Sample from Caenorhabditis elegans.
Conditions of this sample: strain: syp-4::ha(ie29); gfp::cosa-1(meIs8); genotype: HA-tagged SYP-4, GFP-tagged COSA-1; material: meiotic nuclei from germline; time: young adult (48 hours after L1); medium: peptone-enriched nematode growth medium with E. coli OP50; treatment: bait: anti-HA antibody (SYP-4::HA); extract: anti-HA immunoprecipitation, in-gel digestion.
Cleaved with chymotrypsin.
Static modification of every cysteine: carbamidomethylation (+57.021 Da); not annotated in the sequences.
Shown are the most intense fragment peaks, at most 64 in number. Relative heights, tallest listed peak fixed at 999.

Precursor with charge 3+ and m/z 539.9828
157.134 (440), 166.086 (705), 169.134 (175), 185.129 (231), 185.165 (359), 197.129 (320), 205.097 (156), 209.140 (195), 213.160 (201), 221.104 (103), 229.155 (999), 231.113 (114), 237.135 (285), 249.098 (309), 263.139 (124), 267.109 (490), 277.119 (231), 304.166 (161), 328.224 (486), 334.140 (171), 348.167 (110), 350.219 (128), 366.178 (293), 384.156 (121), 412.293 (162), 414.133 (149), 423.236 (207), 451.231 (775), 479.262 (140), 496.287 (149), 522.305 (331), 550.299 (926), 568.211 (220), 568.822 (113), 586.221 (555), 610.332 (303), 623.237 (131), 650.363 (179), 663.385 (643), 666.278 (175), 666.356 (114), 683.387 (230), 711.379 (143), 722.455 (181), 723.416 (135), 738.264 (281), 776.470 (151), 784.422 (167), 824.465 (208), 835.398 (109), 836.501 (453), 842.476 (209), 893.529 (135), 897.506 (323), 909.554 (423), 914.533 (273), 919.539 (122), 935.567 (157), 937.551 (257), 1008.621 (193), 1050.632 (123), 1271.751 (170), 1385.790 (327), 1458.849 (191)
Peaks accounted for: [(842.476, "y7"), (185.129, "b2"), (451.231, "b4"), (550.299, "b5"), (663.385, "b6"), (776.470, "b7"), (1271.751, "b11"), (1385.790, "b12"), (824.465, "y7-H2O"), (937.551, "y8-H2O"), (1050.632, "y9-H2O"), (157.134, "a2"), (423.236, "a4"), (522.305, "a5"), (348.167, "int. EHV-H2O"), (350.219, "int. HVI"), (366.178, "int. EHV"), (479.262, "int. IEHV"), (496.287, "int. PRIE"), (610.332, "int. PRIEN"), (711.379, "int. PRIENT")]
Potential peptides:
  AIEHVIIPRIENTL (high)
Molecular formula: C73H124N20O21 | Precursor mass error: +1.0 ppm | Matched intensity: 37% | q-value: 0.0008 | Order not fixed by the main ion series: A1-I2, E3-H4, P8-E11, T13-L14